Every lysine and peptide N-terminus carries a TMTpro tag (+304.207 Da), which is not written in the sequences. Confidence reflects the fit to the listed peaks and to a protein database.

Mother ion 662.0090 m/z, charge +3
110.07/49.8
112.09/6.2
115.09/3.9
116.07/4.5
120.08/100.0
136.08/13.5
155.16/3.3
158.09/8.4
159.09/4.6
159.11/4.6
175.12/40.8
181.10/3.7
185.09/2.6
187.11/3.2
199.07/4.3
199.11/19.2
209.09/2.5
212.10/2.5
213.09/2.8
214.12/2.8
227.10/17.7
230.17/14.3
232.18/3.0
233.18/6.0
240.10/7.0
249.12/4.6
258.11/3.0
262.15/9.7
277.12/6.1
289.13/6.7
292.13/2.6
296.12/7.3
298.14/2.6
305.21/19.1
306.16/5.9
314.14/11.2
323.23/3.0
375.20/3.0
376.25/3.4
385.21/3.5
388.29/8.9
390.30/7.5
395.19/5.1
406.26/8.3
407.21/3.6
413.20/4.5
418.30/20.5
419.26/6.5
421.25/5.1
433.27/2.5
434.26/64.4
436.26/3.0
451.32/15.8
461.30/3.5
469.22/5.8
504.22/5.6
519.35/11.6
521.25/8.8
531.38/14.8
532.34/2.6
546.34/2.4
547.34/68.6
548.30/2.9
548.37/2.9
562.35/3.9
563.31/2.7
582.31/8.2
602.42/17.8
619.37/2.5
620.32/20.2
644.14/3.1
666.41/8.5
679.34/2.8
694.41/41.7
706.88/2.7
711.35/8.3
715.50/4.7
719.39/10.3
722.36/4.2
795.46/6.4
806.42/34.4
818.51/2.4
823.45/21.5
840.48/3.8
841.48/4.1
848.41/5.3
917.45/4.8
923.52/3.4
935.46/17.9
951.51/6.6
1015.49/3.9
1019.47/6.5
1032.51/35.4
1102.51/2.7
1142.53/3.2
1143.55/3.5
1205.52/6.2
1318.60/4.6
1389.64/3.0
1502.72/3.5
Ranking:
1) ILALCM(+15.99)GNHELYMR | confident, 99%
Formula: C80[13C]7H143N21[15N]2O23S3; Calculated monoisotopic mass: 1983.0065 Da; Mass error: -0.7 ppm; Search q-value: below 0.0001; Neutral mass: 1983.005 Da
Peak labels: {"y1": 175.12, "y2": 306.16, "y3": 469.22, "y4": 582.31, "y5": 711.35, "y6": 848.41, "y8": 1019.47, "b1": 418.30, "b2": 531.38, "b3": 602.42, "b4": 715.50, "b5": 818.51, "y1-NH3": 158.09, "y2-NH3": 289.13, "y9-CH4SO": 1102.51, "y10-CH4SO": 1205.52, "y11-CH4SO": 1318.60, "y12-CH4SO": 1389.64, "y13-CH4SO": 1502.72, "a1": 390.30, "immonium H": 110.07, "immonium R-NH3": 112.09, "immonium Y": 136.08, "intact tag": 305.21}
Likely also present: EIFEQPESVVNTMR/3 at m/z 661.68, with y3 407.21, y4 521.25, b2 547.34, y5 620.32, b3 694.41, y6 719.39, y7 806.42, b4 823.45, y8 935.46, b5 951.51, y9 1032.51

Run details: Species sampled: Homo sapiens. LNCaP nuclear lysates treated with RNA ligands; SPROX, TPP or triple helix pulldown; iFASP digestion, TMT 16-plex labelling, offline C18 cleanup; LC-MS/MS on Orbitrap Exploris 480. Sample conditions: strain: LNCaP; material: nuclear lysate. Protease used: trypsin. Spectra from Orbitrap Exploris 480, fragmentation method HCD.